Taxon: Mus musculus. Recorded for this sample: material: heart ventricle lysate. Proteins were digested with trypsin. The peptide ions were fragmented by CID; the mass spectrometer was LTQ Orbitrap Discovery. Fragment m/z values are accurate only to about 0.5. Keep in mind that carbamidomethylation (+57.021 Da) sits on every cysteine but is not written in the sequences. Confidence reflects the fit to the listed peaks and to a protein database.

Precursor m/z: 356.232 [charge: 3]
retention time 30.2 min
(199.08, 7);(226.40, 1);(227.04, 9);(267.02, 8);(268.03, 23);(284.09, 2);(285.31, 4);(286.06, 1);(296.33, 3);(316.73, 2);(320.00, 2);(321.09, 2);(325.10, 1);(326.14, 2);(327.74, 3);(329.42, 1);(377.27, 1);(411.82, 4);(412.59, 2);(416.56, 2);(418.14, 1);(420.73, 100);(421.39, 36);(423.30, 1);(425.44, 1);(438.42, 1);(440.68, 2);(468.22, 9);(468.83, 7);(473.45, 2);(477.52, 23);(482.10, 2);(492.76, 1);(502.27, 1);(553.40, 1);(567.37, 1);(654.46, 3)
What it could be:
- LLSVTHKLR (confident)
Modified residues: none | Molecular formula: C48H87N15O12 | Share of listed intensity explained: 56% | Bonds covered: 3 of 8 | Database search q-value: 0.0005 | Taxon: Mus musculus | Order taken from the database: S3-V4, T5-R9
Fragment annotation: 227.04 -> b(2)+, 296.33 -> b(3)-H2O+, 327.74 -> y(5)++, 411.82 -> y(7)-H2O++, 420.73 -> y(7)++, 468.22 -> y(8)-H2O++, 477.52 -> y(8)++, 654.46 -> y(5)+